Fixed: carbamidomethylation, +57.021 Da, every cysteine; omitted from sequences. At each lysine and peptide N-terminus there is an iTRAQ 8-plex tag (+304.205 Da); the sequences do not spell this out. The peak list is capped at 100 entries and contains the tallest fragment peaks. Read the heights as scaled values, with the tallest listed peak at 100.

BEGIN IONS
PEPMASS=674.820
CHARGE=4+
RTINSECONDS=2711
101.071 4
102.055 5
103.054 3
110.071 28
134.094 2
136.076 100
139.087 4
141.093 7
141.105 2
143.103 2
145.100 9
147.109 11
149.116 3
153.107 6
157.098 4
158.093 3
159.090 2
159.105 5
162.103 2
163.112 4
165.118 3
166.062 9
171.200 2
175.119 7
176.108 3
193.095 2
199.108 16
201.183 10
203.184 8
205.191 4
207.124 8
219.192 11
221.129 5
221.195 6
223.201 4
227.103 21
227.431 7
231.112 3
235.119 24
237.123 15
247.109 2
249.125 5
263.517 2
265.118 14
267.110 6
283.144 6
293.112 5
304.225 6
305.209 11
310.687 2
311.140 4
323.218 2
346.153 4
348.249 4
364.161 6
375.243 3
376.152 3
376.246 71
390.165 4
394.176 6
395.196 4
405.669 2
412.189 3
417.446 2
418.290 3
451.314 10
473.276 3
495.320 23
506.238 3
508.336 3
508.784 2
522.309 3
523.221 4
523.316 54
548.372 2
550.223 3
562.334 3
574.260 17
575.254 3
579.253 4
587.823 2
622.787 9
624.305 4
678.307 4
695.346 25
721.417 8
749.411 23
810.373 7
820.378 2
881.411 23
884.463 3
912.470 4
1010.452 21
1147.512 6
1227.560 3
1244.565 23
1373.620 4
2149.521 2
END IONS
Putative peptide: AFPEYFTYEPHEADATQGYR
How sure: confident, 99%
Modifications: only the fixed ones; Chemical formula: C117[13C]7H170N29[15N]O38; Theoretical neutral mass: 2695.2498 Da; Matched intensity: 74%; Bond coverage: 13 of 19
Peaks accounted for:
101.071  imm Q
102.055  imm E
110.071  imm H
136.076  imm Y
158.093  y1-NH3
175.119  y1
199.108  internal-PE-CO
207.124  internal-PH-CO
221.129  internal-FT-CO
227.103  internal-PE
231.112  internal-FT-H2O
235.119  internal-PH
237.123  internal-TY-CO
247.109  internal-TY-H2O
249.125  internal-FT
265.118  internal-TY
267.110  internal-HE
283.144  internal-YF-CO
293.112  internal-EY
311.140  internal-YF
346.153  internal-EPH-H2O
348.249  a1
364.161  internal-EPH
376.246  b1
390.165  internal-PEY
394.176  internal-YFT-H2O
412.189  internal-YFT
495.320  a2
506.238  y4-NH3
523.316  b2
550.223  internal-PHEAD
574.260  y10^2
575.254  internal-YFTY
622.787  y11^2
624.305  y5
678.307  y12-H2O^2
695.346  y6
721.417  a4
749.411  b4
810.373  y7
881.411  y8
912.470  b5
1010.452  y9
1147.512  y10
1244.565  y11
1373.620  y12

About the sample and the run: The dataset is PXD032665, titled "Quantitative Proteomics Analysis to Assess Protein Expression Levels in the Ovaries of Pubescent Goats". The sample was prepared from Capra hircus. Sample conditions: strain: Anhui white goat; material: ovary; itraq mix: prepubertal and pubertal ovaries. The digesting enzyme was trypsin. The mass spectrometer was Q Exactive HF.